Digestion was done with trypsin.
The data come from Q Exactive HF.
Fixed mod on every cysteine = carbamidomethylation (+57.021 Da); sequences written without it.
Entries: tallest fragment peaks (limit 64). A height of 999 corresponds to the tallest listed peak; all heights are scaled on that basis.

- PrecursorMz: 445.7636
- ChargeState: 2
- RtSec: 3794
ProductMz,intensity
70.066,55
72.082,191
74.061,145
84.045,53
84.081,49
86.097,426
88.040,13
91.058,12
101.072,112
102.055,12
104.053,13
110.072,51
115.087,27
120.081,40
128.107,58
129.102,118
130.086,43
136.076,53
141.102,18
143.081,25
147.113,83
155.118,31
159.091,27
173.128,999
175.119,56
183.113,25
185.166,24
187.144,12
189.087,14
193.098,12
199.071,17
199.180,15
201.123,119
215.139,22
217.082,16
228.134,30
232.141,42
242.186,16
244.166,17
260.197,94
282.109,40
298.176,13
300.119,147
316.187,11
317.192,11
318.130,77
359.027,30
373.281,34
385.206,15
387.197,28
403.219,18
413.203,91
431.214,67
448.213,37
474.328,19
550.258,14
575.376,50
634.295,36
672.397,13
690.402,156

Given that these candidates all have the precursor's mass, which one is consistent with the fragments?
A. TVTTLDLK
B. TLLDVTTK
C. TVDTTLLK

Pick C, TVDTTLLK. The b and y ions that match come to 5 for A, 2 for B and 7 for C.

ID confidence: secure
Annotated peaks: 72.08 [V immonium], 74.06 [a1], 84.08 [K-NH3 immonium], 86.10 [L/I immonium], 88.04 [D immonium], 129.10 [y1-H2O], 130.09 [y1-NH3], 147.11 [y1], 173.13 [a2], 183.11 [b2-H2O], 187.14 [internal TL-CO], 189.09 [internal DT-CO], 199.07 [internal DT-H2O], 201.12 [b2], 215.14 [internal TL], 217.08 [internal DT], 242.19 [y2-H2O], 260.20 [y2], 298.18 [internal TTL-H2O], 300.12 [internal DTT-H2O], 316.19 [internal TTL], 318.13 [internal DTT], 373.28 [y3], 431.21 [internal DTTL], 474.33 [y4], 575.38 [y5], 672.40 [y6-H2O], 690.40 [y6]